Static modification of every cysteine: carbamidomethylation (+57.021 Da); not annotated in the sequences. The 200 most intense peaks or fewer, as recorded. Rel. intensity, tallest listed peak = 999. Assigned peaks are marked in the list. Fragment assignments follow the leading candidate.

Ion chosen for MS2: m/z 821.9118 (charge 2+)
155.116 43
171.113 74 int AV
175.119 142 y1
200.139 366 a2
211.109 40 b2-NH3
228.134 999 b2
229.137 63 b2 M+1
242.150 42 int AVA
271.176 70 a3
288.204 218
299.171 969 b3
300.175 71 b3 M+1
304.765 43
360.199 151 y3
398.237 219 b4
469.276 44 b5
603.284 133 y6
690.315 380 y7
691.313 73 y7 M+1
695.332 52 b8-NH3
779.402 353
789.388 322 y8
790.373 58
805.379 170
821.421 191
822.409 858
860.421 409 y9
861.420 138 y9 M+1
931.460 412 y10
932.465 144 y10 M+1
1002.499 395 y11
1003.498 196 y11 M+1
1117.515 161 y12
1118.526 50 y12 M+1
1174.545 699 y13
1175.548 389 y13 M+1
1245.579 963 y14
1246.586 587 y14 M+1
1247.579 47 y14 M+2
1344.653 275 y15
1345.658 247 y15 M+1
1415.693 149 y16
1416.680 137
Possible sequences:
1) NLAVAGDAAAVSGGEGQR	0.99
PTMs: none; Monoisotopic mass: 1641.8071 Da; Precursor mass error: +1.2 ppm; Cleavages seen: 13 of 17; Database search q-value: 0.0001; Residues the ladder does not order: N1-L2, G13-E15, G16-Q17

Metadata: The peptides result from digestion with trypsin. MS used: Q Exactive.